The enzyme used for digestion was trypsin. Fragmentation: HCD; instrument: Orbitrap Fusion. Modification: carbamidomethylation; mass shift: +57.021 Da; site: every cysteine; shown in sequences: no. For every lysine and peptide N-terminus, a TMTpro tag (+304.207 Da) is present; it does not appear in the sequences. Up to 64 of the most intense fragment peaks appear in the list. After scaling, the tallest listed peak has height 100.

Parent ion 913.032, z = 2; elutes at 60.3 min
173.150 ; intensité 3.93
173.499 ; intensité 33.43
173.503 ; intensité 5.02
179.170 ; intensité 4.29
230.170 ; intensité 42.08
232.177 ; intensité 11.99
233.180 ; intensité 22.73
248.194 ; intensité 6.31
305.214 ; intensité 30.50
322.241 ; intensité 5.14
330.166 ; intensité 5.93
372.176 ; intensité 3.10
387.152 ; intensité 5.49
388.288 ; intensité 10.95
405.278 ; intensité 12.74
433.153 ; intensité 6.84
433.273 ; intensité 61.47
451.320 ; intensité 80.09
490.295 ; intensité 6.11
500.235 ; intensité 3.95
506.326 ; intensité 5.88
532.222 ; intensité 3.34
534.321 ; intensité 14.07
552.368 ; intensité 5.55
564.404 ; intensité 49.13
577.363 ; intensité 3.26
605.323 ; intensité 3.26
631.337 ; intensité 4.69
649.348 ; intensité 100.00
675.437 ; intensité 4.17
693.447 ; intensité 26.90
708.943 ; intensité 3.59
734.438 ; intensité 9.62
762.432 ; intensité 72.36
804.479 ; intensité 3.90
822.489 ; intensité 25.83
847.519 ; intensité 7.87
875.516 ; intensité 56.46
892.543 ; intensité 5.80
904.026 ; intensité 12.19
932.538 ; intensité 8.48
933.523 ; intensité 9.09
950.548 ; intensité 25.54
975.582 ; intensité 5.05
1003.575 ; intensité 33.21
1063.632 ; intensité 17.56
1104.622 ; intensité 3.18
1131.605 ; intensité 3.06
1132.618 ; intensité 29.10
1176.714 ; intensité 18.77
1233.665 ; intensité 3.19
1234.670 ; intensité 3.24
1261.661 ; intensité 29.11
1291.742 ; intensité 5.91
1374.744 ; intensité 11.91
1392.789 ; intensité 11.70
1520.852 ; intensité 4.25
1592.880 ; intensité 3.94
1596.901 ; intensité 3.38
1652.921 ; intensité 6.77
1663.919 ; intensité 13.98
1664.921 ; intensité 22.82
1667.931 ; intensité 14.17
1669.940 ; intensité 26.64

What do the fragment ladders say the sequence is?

The uncharged mass of the precursor at m/z 913.032 (2+) is 1824.049 Da.

y-ion series, C-terminus onward, starting at 19.018 (water plus a proton):
y1 451.320: +432.302 = K(+304.21)
y2 564.404: +113.084 = L/I
y3 693.447: +129.043 = E
y4 822.489: +129.042 = E
y5 950.548: +128.059 = Q
y6 1063.632: +113.084 = L/I
y7 1176.714: +113.082 = L/I
y8 1291.742: +115.028 = D
y9 1392.789: +101.047 = T
From the last y ion up to MH+: 432.27 = Q with the terminal +304.21

b-ion series, N-terminus onward, starting at 1.007 (a proton):
b1 433.273: +432.266 = Q with the terminal +304.21
b2 534.321: +101.048 = T
b3 649.348: +115.027 = D
b4 762.432: +113.084 = L/I
b5 875.516: +113.084 = L/I
b6 1003.575: +128.059 = Q
b7 1132.618: +129.043 = E
b8 1261.661: +129.043 = E
b9 1374.744: +113.083 = L/I
From: last b ion; to: whole peptide (MH+ - H2O); difference: 432.30 = K(+304.21)

Calculated mass 1824.049 Da; matched peptide QTDLLQEELK. The ladders do not distinguish L from I.

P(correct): 99%
Explained peaks:
- y1 +K, 451.320
- y2 +L, 564.404
- y3 +E, 693.447
- y4 +E, 822.489
- y5 +Q, 950.548
- y6 +L, 1063.632
- y7 +L, 1176.714
- y8 +D, 1291.742
- y9 +T, 1392.789
- b1 +Q, 433.273
- b2 +T, 534.321
- b3 +D, 649.348
- b4 +L, 762.432
- b5 +L, 875.516
- b6 +Q, 1003.575
- b7 +E, 1132.618
- b8 +E, 1261.661
- b9 +L, 1374.744
- y3-H2O, 675.437
- y4-H2O, 804.479
- y5-H2O, 932.538
- y5-NH3, 933.523
- b3-H2O, 631.337
- a1, 405.278
- a2, 506.326
- a4, 734.438
- a5, 847.519
- a6, 975.582
- a7, 1104.622
- a8, 1233.665
- precursor-H2O(2+), 904.026
- TDL internal, 330.166
- EEL internal, 372.176
- QEE internal, 387.152
- LQEE internal, 500.235
- tag ion, 305.214
- a8 M+1, 1234.670